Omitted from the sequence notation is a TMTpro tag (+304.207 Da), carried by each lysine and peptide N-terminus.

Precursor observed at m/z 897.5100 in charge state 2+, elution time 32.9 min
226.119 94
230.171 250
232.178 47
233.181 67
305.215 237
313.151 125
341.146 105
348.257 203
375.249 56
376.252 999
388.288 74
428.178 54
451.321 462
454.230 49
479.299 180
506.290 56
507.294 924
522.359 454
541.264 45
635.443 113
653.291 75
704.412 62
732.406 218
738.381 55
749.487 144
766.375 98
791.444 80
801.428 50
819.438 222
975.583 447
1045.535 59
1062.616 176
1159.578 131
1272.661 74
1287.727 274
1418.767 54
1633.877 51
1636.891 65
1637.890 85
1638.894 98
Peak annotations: 451.321 (y1); 522.359 (y2); 635.443 (y3); 749.487 (y4); 975.583 (y6); 1062.616 (y7); 1287.727 (y9); 1418.767 (y10); 376.252 (b1); 507.294 (b2); 732.406 (b4); 819.438 (b5); 1045.535 (b7); 1159.578 (b8); 1272.661 (b9); 801.428 (b5-H2O); 348.257 (a1); 479.299 (a2); 704.412 (a4); 791.444 (a5); 226.119 (int. PQ); 313.151 (int. PQS); 341.146 (int. PEN); 428.178 (int. SPEN); 454.230 (int. PENI); 653.291 (int. PQSPEN); 305.215 (whole tag)
Ranking:
- AMPQSPENIAK - 0.99
Mods: only the fixed ones; Chemical formula: C66[13C]14H134N16[15N]4O23S; Monoisotopic mass: 1793.0003 Da; Precursor mass error: +2.9 ppm; Backbone bonds with an ion: 8 of 10; Taxon: Mus musculus; Precursor neutral mass: 1793.005 Da; Order taken from the database: P3-Q4, P6-E7

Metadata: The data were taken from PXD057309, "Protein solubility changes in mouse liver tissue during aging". Taxon: Mus musculus. Experimental condition: run type: fraction series; material: liver; fraction: 40. The protein sample was treated with trypsin for digestion. Instrument = Orbitrap Exploris 480; fragmentation = HCD.